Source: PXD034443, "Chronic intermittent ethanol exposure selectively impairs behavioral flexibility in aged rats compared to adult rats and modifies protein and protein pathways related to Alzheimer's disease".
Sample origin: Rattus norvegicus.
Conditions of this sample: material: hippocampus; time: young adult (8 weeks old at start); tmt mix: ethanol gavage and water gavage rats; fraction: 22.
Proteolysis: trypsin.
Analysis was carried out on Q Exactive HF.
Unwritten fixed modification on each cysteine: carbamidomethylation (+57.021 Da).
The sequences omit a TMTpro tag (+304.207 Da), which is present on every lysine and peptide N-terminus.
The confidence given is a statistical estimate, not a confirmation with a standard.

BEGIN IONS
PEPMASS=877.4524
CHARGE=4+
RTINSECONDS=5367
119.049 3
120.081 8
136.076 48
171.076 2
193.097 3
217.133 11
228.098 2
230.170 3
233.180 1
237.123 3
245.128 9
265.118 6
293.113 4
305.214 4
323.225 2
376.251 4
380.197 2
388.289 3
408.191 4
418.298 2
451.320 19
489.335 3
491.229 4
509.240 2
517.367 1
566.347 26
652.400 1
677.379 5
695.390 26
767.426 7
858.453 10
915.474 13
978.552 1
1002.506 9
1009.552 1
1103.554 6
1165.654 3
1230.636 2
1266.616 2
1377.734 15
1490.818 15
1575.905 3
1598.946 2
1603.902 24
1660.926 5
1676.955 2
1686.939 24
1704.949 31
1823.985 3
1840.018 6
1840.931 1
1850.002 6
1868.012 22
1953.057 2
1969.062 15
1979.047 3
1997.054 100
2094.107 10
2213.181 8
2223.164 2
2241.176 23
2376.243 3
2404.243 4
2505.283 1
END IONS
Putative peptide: AIYDIERPDLITYEPFYTSGYEDK
Reliability: almost certain, 99%
Modifications: only the fixed ones | Elemental formula: C150[13C]14H242N30[15N]4O50 | Theoretical neutral mass: 3505.7790 Da | Precursor error: +0.4 ppm | Intensity explained: 93% | Backbone bonds with an ion: 21 of 23 | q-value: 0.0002 | Residues whose order the peaks leave open: I5-E6, P8-D9
Matched peaks:
120.081: Imm-F
136.076: Imm-Y
217.133: int PF-CO
237.123: int TY-CO
245.128: int PF
265.118: int TY
293.113: int YE
305.214: intact tag
376.251: b1
408.191: int PFY
451.320: y1
489.335: b2
509.240: int PFYT
566.347: y2
652.400: b3
677.379: y3-H2O
695.390: y3
767.426: b4
858.453: y4
915.474: y5
1002.506: y6
1009.552: b6
1103.554: y7
1165.654: b7
1266.616: y8
1377.734: b9
1490.818: b10
1575.905: a11
1603.902: b11
1676.955: a12
1686.939: b12-H2O
1704.949: b12
1840.018: a13
1850.002: b13-H2O
1868.012: b13
1969.062: a14
1979.047: b14-H2O
1997.054: b14
2094.107: b15
2213.181: a16
2223.164: b16-H2O
2241.176: b16
2376.243: a17
2404.243: b17
2505.283: b18